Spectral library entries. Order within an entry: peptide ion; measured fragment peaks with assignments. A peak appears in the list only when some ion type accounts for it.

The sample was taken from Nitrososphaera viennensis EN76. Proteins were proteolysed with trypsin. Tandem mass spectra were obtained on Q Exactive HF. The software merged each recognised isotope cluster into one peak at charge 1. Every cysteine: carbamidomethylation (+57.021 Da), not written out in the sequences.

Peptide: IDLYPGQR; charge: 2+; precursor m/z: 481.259
70.07 -> 6 immonium P
84.04 -> 1 immonium Q-NH3
86.10 -> 100 immonium L/I
101.07 -> 2 immonium Q
136.08 -> 10 immonium Y
158.09 -> 2 y1-NH3
175.12 -> 8 y1
201.12 -> 16 a2
229.12 -> 26 b2
229.13 -> 4 y4 2+
249.16 -> 7 int. LY-CO
277.15 -> 2 int. LY
283.14 -> 2 int. PGQ
314.21 -> 3 a3
342.20 -> 15 b3
343.17 -> 2 y3-NH3
360.20 -> 2 y3
440.22 -> 10 y4-NH3
457.25 -> 79 y4
603.29 -> 2 y5-NH3
620.31 -> 25 y5
733.40 -> 30 y6
848.43 -> 24 y7
P(correct): 99%